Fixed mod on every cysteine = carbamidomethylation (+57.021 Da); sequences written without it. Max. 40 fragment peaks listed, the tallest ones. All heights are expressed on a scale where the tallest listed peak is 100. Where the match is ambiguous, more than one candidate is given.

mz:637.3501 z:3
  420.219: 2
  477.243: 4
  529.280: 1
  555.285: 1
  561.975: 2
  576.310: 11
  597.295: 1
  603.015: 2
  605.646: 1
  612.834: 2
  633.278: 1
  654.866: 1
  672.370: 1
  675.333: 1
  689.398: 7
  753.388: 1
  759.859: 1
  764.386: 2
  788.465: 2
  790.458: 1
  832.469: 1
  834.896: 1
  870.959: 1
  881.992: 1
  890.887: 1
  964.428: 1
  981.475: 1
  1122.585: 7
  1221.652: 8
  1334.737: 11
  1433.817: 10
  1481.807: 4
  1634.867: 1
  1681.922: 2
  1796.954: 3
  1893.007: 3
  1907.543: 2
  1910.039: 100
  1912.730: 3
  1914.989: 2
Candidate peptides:
1. LDK(lac)SQIHDIVLVGGSTR	90%
PTMs: lactylation on K3; Molecular formula: C82H140N24O28; Share of listed intensity explained: 83%; Bonds covered: 9 of 16; Organism: Mus musculus; Order taken from the database: S4-I9, G14-S15, T16-R17
Matched peaks:
| m/z | ion |
|---|---|
| 420.219 | y4 |
| 477.243 | y5 |
| 576.310 | y6 |
| 672.370 | y7-NH3 |
| 689.398 | y7 |
| 788.465 | y8 |
| 832.469 | y15-H2O++ |
| 1122.585 | b9 |
| 1221.652 | b10 |
| 1334.737 | b11 |
| 1433.817 | b12 |
| 1481.807 | y14 |
| 1634.867 | b15 |
| 1681.922 | y15 |
| 1796.954 | y16 |
| 1910.039 | prec |

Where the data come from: The sample under study is from Mus musculus. The study asks whether protein lactylation drives the transition from acute kidney injury to chronic kidney disease in mice. Severe and moderate ischemic AKI models (35 or 25 min bilateral renal ischemia) were compared, and the lactylome of kidney tissue was profiled over time after injury. Conditions of this sample: material: kidney. Digest: trypsin. Acquisition was done on timsTOF Pro. Charge deconvolution was applied to those fragments whose charge was readable.